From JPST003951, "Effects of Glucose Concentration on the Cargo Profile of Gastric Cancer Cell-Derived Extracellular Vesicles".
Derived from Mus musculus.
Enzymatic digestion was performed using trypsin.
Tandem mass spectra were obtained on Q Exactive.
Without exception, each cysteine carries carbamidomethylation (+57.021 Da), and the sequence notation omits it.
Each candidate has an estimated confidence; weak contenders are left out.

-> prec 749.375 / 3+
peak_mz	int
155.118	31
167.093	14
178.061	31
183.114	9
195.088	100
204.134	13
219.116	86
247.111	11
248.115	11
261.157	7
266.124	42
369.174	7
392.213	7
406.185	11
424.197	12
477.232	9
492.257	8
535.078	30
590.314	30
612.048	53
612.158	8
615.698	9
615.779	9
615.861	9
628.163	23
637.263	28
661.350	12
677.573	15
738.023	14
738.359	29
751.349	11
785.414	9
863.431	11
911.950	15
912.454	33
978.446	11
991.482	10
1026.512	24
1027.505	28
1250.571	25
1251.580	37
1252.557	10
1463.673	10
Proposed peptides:
  GHASAPYFGREEPSVAPTSTGK (prob. 0.90)
Calculated mass: 2245.0764 Da; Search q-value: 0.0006; Source protein: NADH dehydrogenase [ubiquinone] 1 alpha subcomplex assembly factor 2 (Ndufaf2, Q59J78); Protein positions: 130-151; Measured neutral mass: 2245.103 Da
Assigned peaks:
- y2, 204.134
- y4, 392.213
- y6, 590.314
- y7, 661.350
- y16^2, 863.431
- y17^2, 911.950
- y20^2, 1026.512
- b2, 195.088
- b3, 266.124
- b5, 424.197
- b3-H2O, 248.115
- b5-H2O, 406.185
- a2, 167.093